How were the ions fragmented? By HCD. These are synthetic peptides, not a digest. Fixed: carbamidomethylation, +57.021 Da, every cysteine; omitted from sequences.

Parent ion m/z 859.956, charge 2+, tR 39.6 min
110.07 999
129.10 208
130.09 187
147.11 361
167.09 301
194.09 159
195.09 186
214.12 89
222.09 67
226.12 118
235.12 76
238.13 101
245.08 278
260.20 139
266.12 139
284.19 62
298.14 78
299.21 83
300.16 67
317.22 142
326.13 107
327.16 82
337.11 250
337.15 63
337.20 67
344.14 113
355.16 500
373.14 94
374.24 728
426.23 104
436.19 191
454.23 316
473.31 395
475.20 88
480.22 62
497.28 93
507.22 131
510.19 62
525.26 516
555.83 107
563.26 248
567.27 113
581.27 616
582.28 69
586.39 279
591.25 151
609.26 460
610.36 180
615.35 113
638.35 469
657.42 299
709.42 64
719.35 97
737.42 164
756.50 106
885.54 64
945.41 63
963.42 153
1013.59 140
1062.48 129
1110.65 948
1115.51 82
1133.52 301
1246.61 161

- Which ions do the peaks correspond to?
  110.07 → immonium H
1110.65 → y12
374.24 → y4
581.27 → a6
525.26 → int. PGAEVA
355.16 → int. PGAE
609.26 → b6
473.31 → y5
147.11 → y1
454.23 → int. PGAEV
1133.52 → b12
167.09 → int. GH-CO
657.42 → y7
586.39 → y6
245.08 → b2
129.10 → y1-H2O
130.09 → y1-NH3
195.09 → int. GH
1246.61 → b13
963.42 → b10
591.25 → b6-H2O
317.22 → y3
1013.59 → y11
260.20 → y2
266.12 → int. AGH
1062.48 → b11
226.12 → int. PGA
344.14 → b3
615.35 → y13-H2O 2+
567.27 → b12 2+
326.13 → b3-H2O
555.83 → y12 2+
756.50 → y8
214.12 → int. VGG
299.21 → y3-H2O
1115.51 → b12-H2O
235.12 → int. HP
300.16 → int. AEV
885.54 → y9
945.41 → b10-H2O
284.19 → int. VAL

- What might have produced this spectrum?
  {"EDVAGHPGAEVALVGGLK": "99%"}

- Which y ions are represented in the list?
  y1, y2, y3, y4, y5, y6, y7, y8, y9, y11 and y12.

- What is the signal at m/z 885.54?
  The m/z 885.54 peak is y9, meaning the last 9 residues (EVALVGGLK), charge 1+.

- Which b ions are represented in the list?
  b2, b3, b6, b10, b11, b12 and b13.

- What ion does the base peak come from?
  The ion immonium H gives the peak at m/z 110.07; it corresponds to the immonium ion of histidine.